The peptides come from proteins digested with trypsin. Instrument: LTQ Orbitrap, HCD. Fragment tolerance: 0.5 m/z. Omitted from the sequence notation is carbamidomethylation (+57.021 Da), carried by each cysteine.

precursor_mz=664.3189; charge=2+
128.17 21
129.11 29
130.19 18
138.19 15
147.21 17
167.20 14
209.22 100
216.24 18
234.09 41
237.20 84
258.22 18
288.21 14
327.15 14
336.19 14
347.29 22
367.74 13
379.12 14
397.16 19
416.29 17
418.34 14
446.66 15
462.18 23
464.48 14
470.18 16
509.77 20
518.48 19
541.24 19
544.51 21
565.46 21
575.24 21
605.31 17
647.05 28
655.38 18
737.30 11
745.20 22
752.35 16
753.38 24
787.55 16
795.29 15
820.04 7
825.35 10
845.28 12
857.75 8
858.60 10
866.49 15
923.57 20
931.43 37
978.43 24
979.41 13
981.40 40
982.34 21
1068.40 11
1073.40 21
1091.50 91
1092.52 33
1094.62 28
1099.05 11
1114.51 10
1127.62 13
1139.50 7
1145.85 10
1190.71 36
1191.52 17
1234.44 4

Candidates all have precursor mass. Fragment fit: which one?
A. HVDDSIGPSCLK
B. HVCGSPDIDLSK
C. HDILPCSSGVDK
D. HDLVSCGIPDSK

B, namely HVCGSPDIDLSK.

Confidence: confident
Annotation:
- 129.11: y1-H2O
- 147.21: y1
- 209.22: a2
- 234.09: y2
- 237.20: b2
- 347.29: y3
- 379.12: b3-H2O
- 397.16: b3
- 462.18: y4
- 541.24: b5
- 575.24: y5
- 655.38: parent-H2O++
- 753.38: b7
- 787.55: y7
- 866.49: b8
- 931.43: y9
- 981.40: b9
- 982.34: b9 M+1
- 1073.40: y10-H2O
- 1091.50: y10
- 1092.52: y10 M+1
- 1094.62: b10
- 1190.71: y11
- 1191.52: y11 M+1